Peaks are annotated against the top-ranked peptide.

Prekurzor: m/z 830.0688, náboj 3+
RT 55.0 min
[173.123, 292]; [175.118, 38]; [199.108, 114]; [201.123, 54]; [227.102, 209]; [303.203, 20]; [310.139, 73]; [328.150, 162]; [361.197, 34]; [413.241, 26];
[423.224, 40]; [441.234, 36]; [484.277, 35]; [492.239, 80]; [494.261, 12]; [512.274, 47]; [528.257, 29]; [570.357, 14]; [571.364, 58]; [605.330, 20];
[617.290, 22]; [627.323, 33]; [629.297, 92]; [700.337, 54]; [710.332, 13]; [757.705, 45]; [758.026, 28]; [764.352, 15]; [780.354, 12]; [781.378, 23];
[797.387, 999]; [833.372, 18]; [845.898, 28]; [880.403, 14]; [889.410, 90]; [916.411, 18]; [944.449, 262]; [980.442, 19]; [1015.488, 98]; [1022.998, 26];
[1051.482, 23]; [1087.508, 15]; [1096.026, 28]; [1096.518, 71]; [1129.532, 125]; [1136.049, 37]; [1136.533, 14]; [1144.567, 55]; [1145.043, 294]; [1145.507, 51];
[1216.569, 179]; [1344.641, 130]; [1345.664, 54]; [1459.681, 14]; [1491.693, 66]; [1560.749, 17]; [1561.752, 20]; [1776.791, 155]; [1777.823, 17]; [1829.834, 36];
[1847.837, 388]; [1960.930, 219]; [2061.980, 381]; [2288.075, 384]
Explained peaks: 175.118 [y1] | 199.108 [int PE-CO] | 201.123 [b2] | 227.102 [int PE] | 310.139 [int PET-H2O] | 328.150 [int PET] | 361.197 [y2] | 441.234 [int LPET] | 492.239 [y3] | 512.274 [int PETLA] | 528.257 [b5] | 629.297 [y4] | 700.337 [y5] | 764.352 [b15-NH3++] | 780.354 [y6-NH3] | 797.387 [y6] | 880.403 [y15-NH3++] | 944.449 [y7] | 1015.488 [y8] | 1087.508 [y19-NH3++] | 1096.026 [y19++] | 1129.532 [y9] | 1216.569 [y10] | 1344.641 [y11] | 1459.681 [y12] | 1560.749 [y13] | 1561.752 [y13 13C] | 1776.791 [y15] | 1829.834 [y16-H2O] | 1847.837 [y16] | 1960.930 [y17] | 2061.980 [y18] | 2288.075 [y20]
Top candidate: SLPETLASETDKSNAFPAHMWR
Confidence: 0.99
Modifications: none | Theoretical neutral mass: 2487.1853 Da | Cleavages seen: 19 of 21 | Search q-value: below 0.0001 | Source protein: Isovaleryl-CoA dehydrogenase (SMACR_05027, A0A8S9A244) | Residues: 100-121 | Observed mass: 2487.185 Da | Order not fixed by the main ion series: S1-L2, S8-E9

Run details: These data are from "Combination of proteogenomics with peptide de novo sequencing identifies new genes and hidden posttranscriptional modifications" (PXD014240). Species sampled: Sordaria macrospora. Sample conditions: strain: R19027 (wild type); genotype: wild type; genome: PRJNA391581; material: mycelium; time: 7 days; medium: BMM liquid medium; method: trypsin digestion, pH 8. Protease used: trypsin.